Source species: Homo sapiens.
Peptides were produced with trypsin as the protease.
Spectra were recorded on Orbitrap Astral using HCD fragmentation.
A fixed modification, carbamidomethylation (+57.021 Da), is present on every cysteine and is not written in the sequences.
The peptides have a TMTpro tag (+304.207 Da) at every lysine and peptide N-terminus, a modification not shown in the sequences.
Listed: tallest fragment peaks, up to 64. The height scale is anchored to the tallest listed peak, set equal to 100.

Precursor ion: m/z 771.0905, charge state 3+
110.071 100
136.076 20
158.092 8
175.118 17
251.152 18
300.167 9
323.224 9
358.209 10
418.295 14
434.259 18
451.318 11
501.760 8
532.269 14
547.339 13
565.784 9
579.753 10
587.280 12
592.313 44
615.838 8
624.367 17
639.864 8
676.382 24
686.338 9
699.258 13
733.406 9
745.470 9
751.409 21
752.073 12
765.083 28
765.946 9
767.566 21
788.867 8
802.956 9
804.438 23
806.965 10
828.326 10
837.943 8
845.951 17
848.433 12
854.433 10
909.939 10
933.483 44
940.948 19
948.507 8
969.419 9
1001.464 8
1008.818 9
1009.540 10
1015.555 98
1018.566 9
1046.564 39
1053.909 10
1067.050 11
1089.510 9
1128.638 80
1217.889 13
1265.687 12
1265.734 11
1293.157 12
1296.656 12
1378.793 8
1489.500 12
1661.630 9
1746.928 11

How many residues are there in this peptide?
17 residues in total.

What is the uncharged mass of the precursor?
2310.250 Da, which is the difference m/z − 1.00728 multiplied by 3.

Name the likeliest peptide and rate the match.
{"EIEQELHLAQAEIQSLR": "99%"}

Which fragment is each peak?
Imm-H at 110.071 | y9+ at 1015.555 | y10+ at 1128.638 | b7++ at 592.313 | b5+ at 933.483 | b6+ at 1046.564 | precursor-H2O+++ at 765.083 | b3+ at 676.382 | b4+ at 804.438 | b1+ at 434.259 | y1+ at 175.118 | b2+ at 547.339 | y11+ at 1265.687 | b12++ at 848.433 | y15-H2O+ at 1746.928 | y3-NH3+ at 358.209 | a6+ at 1018.566 | y12+ at 1378.793 | y1-NH3+ at 158.092 | b8-H2O++ at 639.864

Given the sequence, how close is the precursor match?
Error -0.3 ppm vs. calculated m/z 771.0907.